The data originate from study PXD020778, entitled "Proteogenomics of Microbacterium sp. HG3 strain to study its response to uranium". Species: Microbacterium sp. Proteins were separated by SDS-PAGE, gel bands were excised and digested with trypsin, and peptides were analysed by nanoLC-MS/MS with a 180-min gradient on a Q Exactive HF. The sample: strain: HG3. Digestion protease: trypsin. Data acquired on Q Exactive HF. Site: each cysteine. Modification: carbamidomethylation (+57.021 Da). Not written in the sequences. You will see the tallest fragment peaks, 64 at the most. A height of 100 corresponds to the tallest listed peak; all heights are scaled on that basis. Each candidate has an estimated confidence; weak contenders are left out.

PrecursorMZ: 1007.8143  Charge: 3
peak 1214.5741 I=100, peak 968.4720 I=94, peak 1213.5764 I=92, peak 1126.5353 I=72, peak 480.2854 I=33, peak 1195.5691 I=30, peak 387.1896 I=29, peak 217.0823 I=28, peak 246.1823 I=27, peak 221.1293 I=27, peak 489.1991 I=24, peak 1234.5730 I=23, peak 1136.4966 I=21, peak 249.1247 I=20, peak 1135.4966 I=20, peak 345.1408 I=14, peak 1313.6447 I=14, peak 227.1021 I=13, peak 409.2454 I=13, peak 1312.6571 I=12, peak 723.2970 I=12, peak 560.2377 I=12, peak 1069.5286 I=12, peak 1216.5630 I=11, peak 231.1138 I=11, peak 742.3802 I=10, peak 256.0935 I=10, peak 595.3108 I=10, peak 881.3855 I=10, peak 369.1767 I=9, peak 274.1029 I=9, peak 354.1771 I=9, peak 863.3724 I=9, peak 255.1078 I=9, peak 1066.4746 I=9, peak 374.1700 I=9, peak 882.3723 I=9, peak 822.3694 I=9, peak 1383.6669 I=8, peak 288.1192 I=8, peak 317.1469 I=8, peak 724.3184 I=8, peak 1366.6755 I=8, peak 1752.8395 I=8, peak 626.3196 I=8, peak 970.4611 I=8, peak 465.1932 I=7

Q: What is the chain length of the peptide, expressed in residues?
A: The peptide is 29 residues long.

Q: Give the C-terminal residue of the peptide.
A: K, lysine.

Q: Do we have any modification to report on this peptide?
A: No.

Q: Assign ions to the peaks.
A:
m/z 246.1823: y2 +VK
m/z 409.2454: y3 +Y
m/z 480.2854: y4 +A
m/z 595.3108: y5 +D
m/z 742.3802: y6 +F
m/z 968.4720: y8 +PE
m/z 1069.5286: y9 +T
m/z 1126.5353: y10 +G
m/z 1213.5764: y11 +S
m/z 1312.6571: y12 +V
m/z 1383.6669: y13 +A
m/z 249.1247: b2 +FT
m/z 465.1932: b4 +SE
m/z 881.3855: b8
m/z 1066.4746: b10 +NA
m/z 1195.5691: y11-H2O
m/z 1366.6755: y13-NH3
m/z 1752.8395: y17-NH3
m/z 231.1138: b2-H2O
m/z 863.3724: b8-H2O
m/z 1135.4966: b11-H2O
m/z 1136.4966: b11-NH3
m/z 1234.5730: b12-H2O
m/z 221.1293: a2
m/z 217.0823: internal SE
m/z 227.1021: internal PE
m/z 256.0935: internal GTD-H2O
m/z 274.1029: internal GTD
m/z 288.1192: internal TDA
m/z 345.1408: internal GTDA
m/z 374.1700: internal PEF
m/z 387.1896: internal LGTD
m/z 489.1991: internal PEFD
m/z 560.2377: internal PEFDA
m/z 723.2970: internal PEFDAY
m/z 1214.5741: y11 13C

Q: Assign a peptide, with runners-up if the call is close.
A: FTSETDSINASVLGTDAVSGTPEFDAYVK (prob. 0.99)

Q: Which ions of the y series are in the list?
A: y2, y3, y4, y5, y6, y8, y9, y10, y11, y12 and y13.

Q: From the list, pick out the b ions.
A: b2, b4, b8 and b10.